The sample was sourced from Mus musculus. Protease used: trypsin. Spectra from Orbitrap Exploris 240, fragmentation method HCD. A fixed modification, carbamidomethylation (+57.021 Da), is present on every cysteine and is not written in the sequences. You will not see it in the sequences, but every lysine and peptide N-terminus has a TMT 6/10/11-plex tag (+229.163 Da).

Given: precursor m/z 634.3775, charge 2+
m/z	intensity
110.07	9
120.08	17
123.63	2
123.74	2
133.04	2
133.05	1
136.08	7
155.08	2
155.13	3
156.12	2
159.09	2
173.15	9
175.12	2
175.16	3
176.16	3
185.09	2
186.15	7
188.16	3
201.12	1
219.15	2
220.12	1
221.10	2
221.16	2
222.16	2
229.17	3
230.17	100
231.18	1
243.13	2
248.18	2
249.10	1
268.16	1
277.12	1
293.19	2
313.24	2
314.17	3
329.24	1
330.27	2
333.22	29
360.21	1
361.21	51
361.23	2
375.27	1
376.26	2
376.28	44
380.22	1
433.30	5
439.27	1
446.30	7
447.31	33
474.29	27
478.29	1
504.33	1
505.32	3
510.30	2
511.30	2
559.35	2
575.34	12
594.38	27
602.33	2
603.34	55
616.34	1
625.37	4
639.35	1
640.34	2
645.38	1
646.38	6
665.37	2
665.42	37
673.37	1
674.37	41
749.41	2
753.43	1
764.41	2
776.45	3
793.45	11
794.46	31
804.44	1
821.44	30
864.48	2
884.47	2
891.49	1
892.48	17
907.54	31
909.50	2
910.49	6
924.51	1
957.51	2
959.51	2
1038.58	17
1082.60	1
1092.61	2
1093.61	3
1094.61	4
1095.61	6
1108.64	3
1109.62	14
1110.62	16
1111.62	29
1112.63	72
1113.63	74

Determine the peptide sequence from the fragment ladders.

Neutral mass 1266.740 Da (precursor m/z 634.3775, 2+).

y series | from C-terminus | start H2O + H+ (19.018):
y1 376.28: +357.26 = K(+229.16)
y2 447.31: +71.03 = A
y3 594.38: +147.07 = F
y4 665.42: +71.04 = A
y5 794.46: +129.04 = E
y6 907.54: +113.08 = L/I
The whole peptide (MH+) lies 360.21 above the last y ion, matching M with the terminal +229.16

Take a proton (1.007) as the start and read the b series from the N-terminus:
b1 361.21: +360.20 = M with the terminal +229.16
b2 474.29: +113.08 = L/I
b3 603.34: +129.05 = E
b4 674.37: +71.03 = A
b5 821.44: +147.07 = F
b6 892.48: +71.04 = A
Delta (MH+ - H2O - last b): 357.26 = K(+229.16)

The match is the peptide MLEAFAK. Its calculated mass is 1266.741 Da. Note that the steps do not separate L from I.

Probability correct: 0.99
Labelled peaks: {"376.28": "y(1) +K", "447.31": "y(2) +A", "594.38": "y(3) +F", "665.42": "y(4) +A", "333.22": "y(4)^2+", "794.46": "y(5) +E", "907.54": "y(6) +L", "361.21": "b(1) +M", "474.29": "b(2) +L", "603.34": "b(3) +E", "674.37": "b(4) +A", "821.44": "b(5) +F", "892.48": "b(6) +A", "776.45": "y(5)-H2O", "446.30": "a(2)", "575.34": "a(3)", "646.38": "a(4)", "793.45": "a(5)", "864.48": "a(6)", "625.37": "precursor-H2O^2+", "243.13": "internal LE", "314.17": "internal LEA", "120.08": "imm(F)", "230.17": "whole tag"}